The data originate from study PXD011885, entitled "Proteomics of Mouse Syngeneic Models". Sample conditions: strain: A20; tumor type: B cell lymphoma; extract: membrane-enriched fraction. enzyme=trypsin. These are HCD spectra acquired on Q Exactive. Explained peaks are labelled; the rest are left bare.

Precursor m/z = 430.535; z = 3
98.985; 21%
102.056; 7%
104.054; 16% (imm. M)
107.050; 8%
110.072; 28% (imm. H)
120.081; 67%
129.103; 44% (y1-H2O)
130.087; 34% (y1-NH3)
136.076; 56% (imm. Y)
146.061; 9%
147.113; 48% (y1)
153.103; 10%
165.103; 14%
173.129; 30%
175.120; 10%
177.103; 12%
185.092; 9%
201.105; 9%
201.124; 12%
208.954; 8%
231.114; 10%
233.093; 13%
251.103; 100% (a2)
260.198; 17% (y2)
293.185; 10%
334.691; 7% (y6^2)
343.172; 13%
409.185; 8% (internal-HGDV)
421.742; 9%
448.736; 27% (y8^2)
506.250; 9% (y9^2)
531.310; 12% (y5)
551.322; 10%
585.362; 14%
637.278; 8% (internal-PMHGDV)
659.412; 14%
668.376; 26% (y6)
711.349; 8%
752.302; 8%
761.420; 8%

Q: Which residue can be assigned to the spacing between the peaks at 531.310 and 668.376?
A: Observed difference: 137.066. Matching residue: histidine (H). Residue mass: 137.059.

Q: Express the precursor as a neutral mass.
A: The m/z less the proton mass (1.00728), all multiplied by 3, is 1288.583 Da.

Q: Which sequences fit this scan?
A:
- DYDPMHGDVIK	0.99

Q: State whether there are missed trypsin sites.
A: None present.

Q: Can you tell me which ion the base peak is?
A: The signal at m/z 251.103 is annotated a2: the first 2 residues (DY), charge 1+, minus CO.